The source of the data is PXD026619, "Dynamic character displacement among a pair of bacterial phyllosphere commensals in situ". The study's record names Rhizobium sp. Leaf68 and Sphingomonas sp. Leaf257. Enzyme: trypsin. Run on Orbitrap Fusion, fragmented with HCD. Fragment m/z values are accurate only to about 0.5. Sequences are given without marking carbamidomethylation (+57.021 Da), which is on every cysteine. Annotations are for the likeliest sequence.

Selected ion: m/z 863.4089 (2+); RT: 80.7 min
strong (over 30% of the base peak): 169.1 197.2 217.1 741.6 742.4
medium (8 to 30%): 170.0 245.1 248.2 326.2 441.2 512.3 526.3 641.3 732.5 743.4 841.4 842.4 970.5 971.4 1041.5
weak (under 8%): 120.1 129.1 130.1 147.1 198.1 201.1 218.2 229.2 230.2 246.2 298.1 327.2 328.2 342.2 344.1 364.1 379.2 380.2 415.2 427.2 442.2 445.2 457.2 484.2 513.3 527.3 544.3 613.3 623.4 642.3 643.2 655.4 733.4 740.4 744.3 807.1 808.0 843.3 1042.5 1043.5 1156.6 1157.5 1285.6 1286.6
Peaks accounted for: 147.1 [y(1)], 248.2 [y(2)], 379.2 [y(3)], 526.3 [y(4)], 655.4 [y(5)], 742.4 [y(6)], 841.4 [y(7)], 970.5 [y(8)], 1041.5 [y(9)], 1156.6 [y(10)], 1285.6 [y(11)], 741.6 [y(13)²⁺], 807.1 [y(14)²⁺], 245.1 [b(2)], 342.2 [b(3)], 441.2 [b(4)], 129.1 [y(1)-H2O], 512.3 [y(9)-H2O²⁺], 732.5 [y(13)-H2O²⁺], 217.1 [a(2)], 120.1 [imm. F], 380.2 [y(3) M+1], 442.2 [b(4) M+1], 527.3 [y(4) M+1], 743.4 [y(6) M+1], 842.4 [y(7) M+1], 971.4 [y(8) M+1], 1042.5 [y(9) M+1], 1286.6 [y(11) M+1]
Possible identities: {"IMPVEDAEVSEFMTK": "firm, 99%"}
Chemical formula: C75H120N16O26S2 | Theoretical neutral mass: 1724.8001 Da | Error: +1.8 ppm | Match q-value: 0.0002 | Neutral mass: 1724.803 Da | Order not fixed by the main ion series: none